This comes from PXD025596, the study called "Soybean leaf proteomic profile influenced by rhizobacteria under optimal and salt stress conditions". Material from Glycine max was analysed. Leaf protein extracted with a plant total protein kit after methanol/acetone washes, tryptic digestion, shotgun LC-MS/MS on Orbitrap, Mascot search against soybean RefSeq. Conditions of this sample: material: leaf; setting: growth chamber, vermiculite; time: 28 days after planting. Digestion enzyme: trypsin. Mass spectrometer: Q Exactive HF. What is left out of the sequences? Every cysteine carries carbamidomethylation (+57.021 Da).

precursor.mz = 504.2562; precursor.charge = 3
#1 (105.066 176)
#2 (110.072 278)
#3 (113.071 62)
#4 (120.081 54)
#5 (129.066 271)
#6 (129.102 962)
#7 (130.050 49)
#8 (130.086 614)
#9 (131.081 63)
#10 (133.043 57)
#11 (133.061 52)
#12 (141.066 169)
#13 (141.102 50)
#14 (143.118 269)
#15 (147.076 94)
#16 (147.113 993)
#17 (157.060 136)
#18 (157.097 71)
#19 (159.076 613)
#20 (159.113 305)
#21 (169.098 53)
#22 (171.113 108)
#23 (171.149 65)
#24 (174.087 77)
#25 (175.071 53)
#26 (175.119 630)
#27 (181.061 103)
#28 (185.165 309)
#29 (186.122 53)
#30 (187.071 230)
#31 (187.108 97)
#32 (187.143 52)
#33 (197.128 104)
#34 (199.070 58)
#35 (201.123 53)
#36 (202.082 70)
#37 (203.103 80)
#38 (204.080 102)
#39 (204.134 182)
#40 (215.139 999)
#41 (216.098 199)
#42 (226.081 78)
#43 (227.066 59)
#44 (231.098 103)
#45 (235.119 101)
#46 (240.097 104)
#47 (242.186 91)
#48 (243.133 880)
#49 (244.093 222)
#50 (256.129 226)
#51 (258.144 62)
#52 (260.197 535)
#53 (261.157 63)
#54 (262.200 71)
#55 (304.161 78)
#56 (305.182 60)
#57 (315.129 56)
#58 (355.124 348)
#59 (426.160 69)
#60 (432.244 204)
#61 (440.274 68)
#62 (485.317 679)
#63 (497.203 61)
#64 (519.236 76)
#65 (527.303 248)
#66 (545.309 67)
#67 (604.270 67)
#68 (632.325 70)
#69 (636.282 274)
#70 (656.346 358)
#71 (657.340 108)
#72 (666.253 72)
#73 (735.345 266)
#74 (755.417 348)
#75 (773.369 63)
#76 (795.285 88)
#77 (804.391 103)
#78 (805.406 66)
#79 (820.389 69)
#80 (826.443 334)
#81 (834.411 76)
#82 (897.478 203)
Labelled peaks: 175.119 y1, 440.274 y3, 527.303 y4, 656.346 y5, 755.417 y6, 826.443 y7, 897.478 y8, 243.133 b2, 215.139 a2, 315.129 internal DQA, 110.072 imm. H
Best match: LEQDQAAVESHKR 0.99
Mods: none
Formula: C62H103N21O23
Monoisotopic mass: 1509.7536 Da
Share of listed intensity explained: 27%
Bonds covered: 8 of 12
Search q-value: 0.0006
Neutral mass: 1509.747 Da